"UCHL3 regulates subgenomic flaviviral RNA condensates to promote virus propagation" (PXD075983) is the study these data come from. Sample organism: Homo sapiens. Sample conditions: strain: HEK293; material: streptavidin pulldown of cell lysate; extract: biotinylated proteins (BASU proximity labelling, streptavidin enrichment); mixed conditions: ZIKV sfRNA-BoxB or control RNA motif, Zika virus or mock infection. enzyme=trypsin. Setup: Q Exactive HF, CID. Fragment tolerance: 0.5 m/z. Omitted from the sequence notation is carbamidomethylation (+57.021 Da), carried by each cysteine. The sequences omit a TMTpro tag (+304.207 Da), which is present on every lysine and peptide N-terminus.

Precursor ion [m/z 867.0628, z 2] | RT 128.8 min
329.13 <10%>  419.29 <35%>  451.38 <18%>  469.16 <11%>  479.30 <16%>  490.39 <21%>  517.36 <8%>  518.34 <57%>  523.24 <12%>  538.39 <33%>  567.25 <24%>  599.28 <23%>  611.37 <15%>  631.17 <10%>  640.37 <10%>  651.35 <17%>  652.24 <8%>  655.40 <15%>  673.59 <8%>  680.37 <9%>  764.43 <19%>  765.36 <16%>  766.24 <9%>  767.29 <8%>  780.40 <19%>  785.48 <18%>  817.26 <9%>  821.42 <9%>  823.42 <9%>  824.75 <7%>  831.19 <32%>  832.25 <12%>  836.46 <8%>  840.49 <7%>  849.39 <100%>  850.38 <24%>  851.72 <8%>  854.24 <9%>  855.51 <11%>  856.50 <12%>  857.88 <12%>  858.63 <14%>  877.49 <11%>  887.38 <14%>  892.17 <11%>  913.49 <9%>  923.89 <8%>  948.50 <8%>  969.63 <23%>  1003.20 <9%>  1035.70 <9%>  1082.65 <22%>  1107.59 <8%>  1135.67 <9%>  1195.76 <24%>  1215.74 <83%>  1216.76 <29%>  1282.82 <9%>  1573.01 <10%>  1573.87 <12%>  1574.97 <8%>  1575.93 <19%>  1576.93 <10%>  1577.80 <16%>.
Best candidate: NVPGLAILLSK
Assignment confidence: 99%
Modified residues: only the fixed ones; Calculated monoisotopic mass: 1732.1108 Da; Matched intensity: 42%; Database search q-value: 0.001; From protein: Ribonuclease P protein subunit p25 (RPP25, Q9BUL9); Protein positions: 131-141; Taxon: Homo sapiens; Residues the ladder does not order: P3-L5
Annotated peaks:
ion	m/z
b1	419.29
y1	451.38
a2	490.39
b2	518.34
y2	538.39
y3	651.35
y3 iso1	652.24
b4-NH3	655.40
y4	764.43
b5	785.48
b6	856.50
y5	877.49
y6	948.50
b7	969.63
b8	1082.65
b9	1195.76
y9	1215.74
y9 iso1	1216.76
b10	1282.82